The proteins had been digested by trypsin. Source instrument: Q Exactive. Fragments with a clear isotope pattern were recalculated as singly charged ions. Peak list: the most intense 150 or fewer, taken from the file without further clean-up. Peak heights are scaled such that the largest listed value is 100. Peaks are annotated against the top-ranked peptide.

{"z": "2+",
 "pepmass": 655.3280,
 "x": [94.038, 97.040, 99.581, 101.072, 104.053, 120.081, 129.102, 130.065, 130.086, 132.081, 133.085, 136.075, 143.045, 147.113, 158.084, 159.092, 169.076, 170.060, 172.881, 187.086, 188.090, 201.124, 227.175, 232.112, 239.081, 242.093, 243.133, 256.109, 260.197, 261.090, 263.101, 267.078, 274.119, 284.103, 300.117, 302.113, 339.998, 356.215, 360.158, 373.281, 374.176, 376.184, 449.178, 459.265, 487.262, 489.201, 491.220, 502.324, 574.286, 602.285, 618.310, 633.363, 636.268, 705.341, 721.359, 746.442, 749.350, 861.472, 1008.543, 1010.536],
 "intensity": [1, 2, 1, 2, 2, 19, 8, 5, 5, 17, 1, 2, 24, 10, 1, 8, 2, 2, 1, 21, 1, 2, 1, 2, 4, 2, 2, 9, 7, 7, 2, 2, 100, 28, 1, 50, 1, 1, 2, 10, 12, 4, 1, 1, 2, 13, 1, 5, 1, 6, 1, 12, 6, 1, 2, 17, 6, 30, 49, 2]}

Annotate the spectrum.
147.113 → y1
260.197 → y2
373.281 → y3
502.324 → y4
633.363 → y5
746.442 → y6
861.472 → y7
1008.543 → y8
302.113 → b2
449.178 → b3
129.102 → y1-H2O
130.086 → y1-NH3
284.103 → b2-H2O
274.119 → a2
227.175 → internal LI
243.133 → internal EL
261.090 → internal ME
263.101 → internal FD
356.215 → internal ELI
360.158 → internal DIM
374.176 → internal IME
376.184 → internal FDI
487.262 → internal IMEL
489.201 → internal DIME
104.053 → imm(M)
120.081 → imm(F)
159.092 → imm(W)

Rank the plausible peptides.
DWFDIMELIK 99%

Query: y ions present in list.
y1, y2, y3, y4, y5, y6, y7 and y8.